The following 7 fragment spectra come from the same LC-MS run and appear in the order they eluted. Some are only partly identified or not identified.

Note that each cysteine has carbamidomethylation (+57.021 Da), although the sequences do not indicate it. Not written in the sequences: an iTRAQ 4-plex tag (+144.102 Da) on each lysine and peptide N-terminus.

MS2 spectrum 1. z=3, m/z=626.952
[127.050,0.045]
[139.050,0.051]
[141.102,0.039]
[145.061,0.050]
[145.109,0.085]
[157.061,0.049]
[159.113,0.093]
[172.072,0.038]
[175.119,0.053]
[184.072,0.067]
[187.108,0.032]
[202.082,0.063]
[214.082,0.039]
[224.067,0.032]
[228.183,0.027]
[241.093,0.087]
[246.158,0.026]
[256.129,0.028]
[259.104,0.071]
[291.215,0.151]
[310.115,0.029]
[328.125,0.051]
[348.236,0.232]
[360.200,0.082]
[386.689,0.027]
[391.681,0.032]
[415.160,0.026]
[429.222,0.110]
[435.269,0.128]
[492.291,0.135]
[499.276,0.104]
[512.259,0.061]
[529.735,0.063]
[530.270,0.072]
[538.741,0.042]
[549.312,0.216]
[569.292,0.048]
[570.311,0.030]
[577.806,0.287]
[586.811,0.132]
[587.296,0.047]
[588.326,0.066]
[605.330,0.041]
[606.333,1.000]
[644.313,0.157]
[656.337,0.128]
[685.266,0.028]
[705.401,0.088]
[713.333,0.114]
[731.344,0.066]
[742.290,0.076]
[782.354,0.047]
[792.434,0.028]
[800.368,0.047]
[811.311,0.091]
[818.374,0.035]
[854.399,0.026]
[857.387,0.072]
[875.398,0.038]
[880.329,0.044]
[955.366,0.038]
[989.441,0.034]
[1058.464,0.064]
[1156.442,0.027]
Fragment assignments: 291.215: y1 +K | 348.236: y2 +G | 435.269: y3 +S | 492.291: y4 +G | 549.312: y5 +G | 606.333: y6 +G | 705.401: y7 +V | 792.434: y8 +S | 246.158: b1 +T | 360.200: b2 +N | 685.266: b5 +S[Phospho]TG | 742.290: b6 +G | 588.326: y6-H2O | 429.222: b3-H3PO4 | 530.270: b4-H3PO4 | 587.296: b5-H3PO4 | 644.313: b6-H3PO4 | 731.344: b7-H3PO4 | 811.311: b7-H2O | 818.374: b8-H3PO4 | 875.398: b9-H3PO4 | 955.366: b9-H2O | 989.441: b10-H3PO4 | 1156.442: b11-H2O | 127.050: int GS-H2O | 145.061: int GS | 159.113: int SV-CO | 172.072: int GN | 184.072: int NS-H2O | 187.108: int SV | 202.082: int NS | 241.093: int SGN-H2O | 259.104: int SGN | 145.109: cleaved tag
ID: TNS[Phospho]TGGSSGNSVGGGSGK, high / TNST[Phospho]GGSSGNSVGGGSGK, very low
Intensity explained: 66%
Bonds covered: 12 of 17

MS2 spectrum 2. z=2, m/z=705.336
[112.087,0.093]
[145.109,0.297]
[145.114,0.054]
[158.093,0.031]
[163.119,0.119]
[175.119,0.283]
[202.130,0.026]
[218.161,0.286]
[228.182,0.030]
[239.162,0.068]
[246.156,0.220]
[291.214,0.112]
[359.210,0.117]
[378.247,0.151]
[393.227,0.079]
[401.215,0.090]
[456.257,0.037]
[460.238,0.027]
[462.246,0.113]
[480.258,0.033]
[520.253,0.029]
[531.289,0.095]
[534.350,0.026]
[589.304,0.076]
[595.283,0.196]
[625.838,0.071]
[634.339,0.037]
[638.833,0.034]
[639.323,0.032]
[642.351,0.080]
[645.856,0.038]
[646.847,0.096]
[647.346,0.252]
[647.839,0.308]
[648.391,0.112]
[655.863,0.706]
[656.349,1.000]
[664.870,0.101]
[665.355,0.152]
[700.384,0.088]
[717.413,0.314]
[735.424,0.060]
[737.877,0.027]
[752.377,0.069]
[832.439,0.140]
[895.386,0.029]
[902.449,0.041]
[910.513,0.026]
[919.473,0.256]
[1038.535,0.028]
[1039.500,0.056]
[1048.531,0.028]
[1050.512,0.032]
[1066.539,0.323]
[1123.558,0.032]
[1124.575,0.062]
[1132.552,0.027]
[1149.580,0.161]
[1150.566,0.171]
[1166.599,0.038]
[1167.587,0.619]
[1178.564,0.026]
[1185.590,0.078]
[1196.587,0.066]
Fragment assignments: 291.214: y1 +K | 378.247: y2 +S | 534.350: y3 +R | 648.391: y4 +N | 246.156: b1 +T | 393.227: b2 +F | 480.258: b3 +S | 595.283: b4 +D | 717.413: y5-H3PO4 | 359.210: y5-H3PO4^2+ | 832.439: y6-H3PO4 | 919.473: y7-H3PO4 | 460.238: y7-H3PO4^2+ | 1066.539: y8-H3PO4 | 462.246: b3-H2O | 218.161: a1 | 656.349: parent-H3PO4^2+ | 112.087: immonium R-NH3 | 145.109: cleaved tag
ID: TFSDS[Phospho]NRSK, very high
Intensity explained: 46%
Bonds covered: 8 of 8

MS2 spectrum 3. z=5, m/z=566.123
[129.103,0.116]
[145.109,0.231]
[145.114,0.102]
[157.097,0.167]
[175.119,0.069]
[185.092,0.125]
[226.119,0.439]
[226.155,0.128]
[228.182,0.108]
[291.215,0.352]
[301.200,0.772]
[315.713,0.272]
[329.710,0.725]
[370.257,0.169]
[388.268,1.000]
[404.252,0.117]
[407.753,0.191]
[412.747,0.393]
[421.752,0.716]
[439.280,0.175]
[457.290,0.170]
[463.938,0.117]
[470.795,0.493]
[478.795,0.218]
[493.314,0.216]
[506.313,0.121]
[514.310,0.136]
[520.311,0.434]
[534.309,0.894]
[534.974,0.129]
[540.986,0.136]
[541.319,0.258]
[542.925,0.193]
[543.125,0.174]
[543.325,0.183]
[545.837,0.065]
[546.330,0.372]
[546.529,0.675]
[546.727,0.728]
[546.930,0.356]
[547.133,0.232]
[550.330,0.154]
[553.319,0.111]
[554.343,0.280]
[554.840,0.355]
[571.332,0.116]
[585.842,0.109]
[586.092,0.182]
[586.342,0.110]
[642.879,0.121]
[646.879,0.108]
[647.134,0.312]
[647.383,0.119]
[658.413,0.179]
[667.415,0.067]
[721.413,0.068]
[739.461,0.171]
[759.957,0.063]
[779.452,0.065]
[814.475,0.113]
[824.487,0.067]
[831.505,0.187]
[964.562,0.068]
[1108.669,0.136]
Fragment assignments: 291.215: y1 +K | 388.268: y2 +P | 658.413: b4 | 329.710: b4^2+ | 421.752: b6^2+ +PS | 534.309: b8^2+ +PQ | 540.986: b12^3+ | 370.257: y2-H2O | 457.290: y3-H3PO4 | 571.332: y4-H3PO4 | 470.795: y6-H3PO4^2+ | 506.313: y7-H3PO4^2+ | 1108.669: y8-H3PO4 | 554.840: y8-H3PO4^2+ | 739.461: y10-H3PO4^2+ | 779.452: y10-H2O^2+ | 831.505: y12-H3PO4^2+ | 824.487: b6-H2O | 412.747: b6-H2O^2+ | 546.529: parent-H3PO4^5+ | 157.097: int SP-CO | 185.092: int SP | 226.119: int PQ | 554.343: int SPKP | 145.109: cleaved tag | 541.319: b12^3+ iso1 | 546.727: parent-H3PO4^5+ iso1 | 546.930: parent-H3PO4^5+ iso2 | 547.133: parent-H3PO4^5+ iso3
ID: GSPKPSPQPSPKPAPKNS[Phospho]PK, very high
Intensity explained: 62%
Bonds covered: 6 of 19

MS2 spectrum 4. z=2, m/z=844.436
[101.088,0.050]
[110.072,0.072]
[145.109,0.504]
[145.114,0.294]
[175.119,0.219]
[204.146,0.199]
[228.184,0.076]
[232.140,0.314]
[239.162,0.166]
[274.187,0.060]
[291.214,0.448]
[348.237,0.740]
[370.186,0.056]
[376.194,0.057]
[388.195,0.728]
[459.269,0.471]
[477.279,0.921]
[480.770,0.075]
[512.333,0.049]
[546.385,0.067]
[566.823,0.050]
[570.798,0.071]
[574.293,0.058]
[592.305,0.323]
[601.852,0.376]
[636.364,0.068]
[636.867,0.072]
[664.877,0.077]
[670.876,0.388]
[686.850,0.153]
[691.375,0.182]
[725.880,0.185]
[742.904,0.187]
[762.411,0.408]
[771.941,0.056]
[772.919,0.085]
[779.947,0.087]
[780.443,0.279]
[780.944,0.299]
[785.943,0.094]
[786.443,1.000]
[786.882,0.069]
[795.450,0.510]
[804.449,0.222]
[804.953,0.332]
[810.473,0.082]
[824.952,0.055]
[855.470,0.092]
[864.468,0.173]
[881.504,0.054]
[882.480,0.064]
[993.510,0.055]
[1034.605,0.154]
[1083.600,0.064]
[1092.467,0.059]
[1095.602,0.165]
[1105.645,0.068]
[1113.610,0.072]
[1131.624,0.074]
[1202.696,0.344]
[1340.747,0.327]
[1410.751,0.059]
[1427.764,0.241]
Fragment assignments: 291.214: y1 +K | 348.237: y2 +G | 477.279: y3 +E | 592.305: y4 +D | 691.375: y5 +V | 762.411: y6 +A | 1034.605: y7 +K | 1105.645: y8 +A | 1202.696: y9 +P | 601.852: y9^2+ | 232.140: b1 +S | 274.187: y1-NH3 | 459.269: y3-H2O | 574.293: y4-H2O | 636.364: y10-H3PO4^2+ | 388.195: b3-H3PO4 | 1113.610: b9-H3PO4 | 204.146: a1 | 795.450: parent-H3PO4^2+ | 512.333: int PAKA | 145.109: cleaved tag | 636.867: y10-H3PO4^2+ iso1
ID: SSS[Phospho]PAKAVDEGK, very high
Intensity explained: 53%
Bonds covered: 10 of 11

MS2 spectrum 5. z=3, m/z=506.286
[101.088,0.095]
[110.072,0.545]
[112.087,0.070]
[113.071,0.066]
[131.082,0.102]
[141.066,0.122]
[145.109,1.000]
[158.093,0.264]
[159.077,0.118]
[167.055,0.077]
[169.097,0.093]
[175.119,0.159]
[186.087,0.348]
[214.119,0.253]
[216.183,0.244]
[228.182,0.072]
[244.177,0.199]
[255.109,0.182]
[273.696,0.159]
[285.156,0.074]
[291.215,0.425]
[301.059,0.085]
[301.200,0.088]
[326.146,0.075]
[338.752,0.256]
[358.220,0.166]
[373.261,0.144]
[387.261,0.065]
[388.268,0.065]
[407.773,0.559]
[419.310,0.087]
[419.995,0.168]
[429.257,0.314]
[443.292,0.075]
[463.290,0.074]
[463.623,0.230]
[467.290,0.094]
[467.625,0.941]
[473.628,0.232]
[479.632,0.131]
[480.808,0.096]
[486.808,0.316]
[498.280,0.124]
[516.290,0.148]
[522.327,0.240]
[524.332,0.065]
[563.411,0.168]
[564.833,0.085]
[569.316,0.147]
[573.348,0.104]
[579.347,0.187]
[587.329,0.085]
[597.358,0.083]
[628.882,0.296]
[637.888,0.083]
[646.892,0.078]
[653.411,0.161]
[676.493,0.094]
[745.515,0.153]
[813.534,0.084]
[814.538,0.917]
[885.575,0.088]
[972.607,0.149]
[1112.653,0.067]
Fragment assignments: 291.215: y1 +K | 563.411: y2 +K | 676.493: y3 +L | 338.752: y3^2+ | 244.177: b1 +V | 358.220: b2 +N | 429.257: b3 +A | 516.290: b4 +S | 587.329: b5 +A | 273.696: y2-NH3^2+ | 745.515: y4-H3PO4 | 373.261: y4-H3PO4^2+ | 498.280: b4-H2O | 569.316: b5-H2O | 564.833: b9-H3PO4^2+ | 216.183: a1 | 473.628: parent-H3PO4^3+ | 145.109: cleaved tag
ID: VNASASS[Phospho]LKK, high
Intensity explained: 33%
Bonds covered: 8 of 9

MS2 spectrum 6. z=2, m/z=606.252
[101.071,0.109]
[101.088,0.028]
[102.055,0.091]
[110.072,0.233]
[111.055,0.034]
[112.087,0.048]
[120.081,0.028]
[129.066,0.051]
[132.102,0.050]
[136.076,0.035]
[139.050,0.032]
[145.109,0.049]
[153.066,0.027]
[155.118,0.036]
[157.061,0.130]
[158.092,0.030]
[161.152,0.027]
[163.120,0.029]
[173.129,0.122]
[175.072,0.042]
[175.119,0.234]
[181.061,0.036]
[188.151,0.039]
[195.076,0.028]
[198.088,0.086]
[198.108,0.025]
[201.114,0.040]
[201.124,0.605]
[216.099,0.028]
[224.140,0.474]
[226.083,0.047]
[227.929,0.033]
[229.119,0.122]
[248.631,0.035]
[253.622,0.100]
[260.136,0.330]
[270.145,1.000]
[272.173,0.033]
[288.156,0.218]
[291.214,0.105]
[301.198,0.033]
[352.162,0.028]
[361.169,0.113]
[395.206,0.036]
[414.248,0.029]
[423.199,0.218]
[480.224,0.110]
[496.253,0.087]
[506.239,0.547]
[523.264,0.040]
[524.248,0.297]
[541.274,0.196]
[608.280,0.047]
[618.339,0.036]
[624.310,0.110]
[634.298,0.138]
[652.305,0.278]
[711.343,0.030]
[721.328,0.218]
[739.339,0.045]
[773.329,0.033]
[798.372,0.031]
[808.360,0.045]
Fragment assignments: 132.102: y1 +L | 260.136: b1 +D | 423.199: b2 +Y | 524.248: b3 +T | 652.305: b4 +Q | 739.339: b5 +S | 201.124: y2-H3PO4 | 288.156: y3-H3PO4 | 506.239: b3-H2O | 634.298: b4-H2O | 721.328: b5-H2O | 808.360: b6-H2O | 395.206: a2 | 496.253: a3 | 624.310: a4 | 711.343: a5 | 157.061: int SS-H2O | 175.072: int SS | 198.088: int QS-H2O | 216.099: int QS | 101.071: immonium Q | 136.076: immonium Y | 145.109: cleaved tag
ID: DYTQSSSS[Phospho]L, low / DYTQSS[Phospho]SSL, very low / DYTQSSS[Phospho]SL, very low

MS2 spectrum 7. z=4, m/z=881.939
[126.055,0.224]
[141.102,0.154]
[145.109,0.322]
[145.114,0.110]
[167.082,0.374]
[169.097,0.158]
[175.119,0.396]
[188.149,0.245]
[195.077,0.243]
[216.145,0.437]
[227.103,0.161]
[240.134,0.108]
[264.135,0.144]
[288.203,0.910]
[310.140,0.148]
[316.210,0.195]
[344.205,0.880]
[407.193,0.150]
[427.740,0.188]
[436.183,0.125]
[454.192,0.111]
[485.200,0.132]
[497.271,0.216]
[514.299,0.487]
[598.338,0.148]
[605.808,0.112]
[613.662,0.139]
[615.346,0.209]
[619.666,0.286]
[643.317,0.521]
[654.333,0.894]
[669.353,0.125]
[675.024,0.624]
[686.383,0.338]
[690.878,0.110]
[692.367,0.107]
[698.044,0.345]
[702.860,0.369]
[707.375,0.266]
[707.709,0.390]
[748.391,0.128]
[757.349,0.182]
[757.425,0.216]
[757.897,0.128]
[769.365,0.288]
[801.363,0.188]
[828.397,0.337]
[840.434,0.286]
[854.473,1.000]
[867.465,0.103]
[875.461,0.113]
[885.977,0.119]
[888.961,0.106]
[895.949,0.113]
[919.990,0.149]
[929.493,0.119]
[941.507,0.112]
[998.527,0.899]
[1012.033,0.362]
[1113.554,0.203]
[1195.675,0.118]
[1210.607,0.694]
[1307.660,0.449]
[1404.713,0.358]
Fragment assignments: 175.119: y1 +R | 288.203: y2 +I | 514.299: y4 +PE | 615.346: y5 +T | 686.383: y6 +A | 757.425: y7 +A | 854.473: y8 +P | 427.740: y8^2+ | 941.507: y9 +S | 998.527: y10 +G | 1113.554: y11 +D | 1210.607: y12 +P | 605.808: y12^2+ | 1307.660: y13 +P | 654.333: y13^2+ | 1404.713: y14 +P | 702.860: y14^2+ | 216.145: b1 +A | 344.205: b2 +Q | 643.317: b5 +PSD | 828.397: b7 +NA | 497.271: y4-NH3 | 669.353: y6-NH3 | 919.990: b14-H3PO4^2+ | 1012.033: b16-H3PO4^2+ | 188.149: a1 | 316.210: a2 | 141.102: int AP-CO | 169.097: int AP | 227.103: int PE | 240.134: int PAA | 310.140: int PPD | 407.193: int PPPD | 454.192: int PPDGS | 485.200: int PSDNA | 145.109: cleaved tag
ID: AQPSDNAPEKGNKS[Phospho]PSPPPDGSPAATPEIR, high / AQPSDNAPEKGNKSPS[Phospho]PPPDGSPAATPEIR, very low
Intensity explained: 69%
Bonds covered: 17 of 29

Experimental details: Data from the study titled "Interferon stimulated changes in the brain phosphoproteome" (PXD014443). The sample is from Mus musculus. The sample: material: primary astrocytes; extract: singly phosphorylated peptides; fraction: 2. The sample was digested using trypsin. Analysis was carried out on Q Exactive.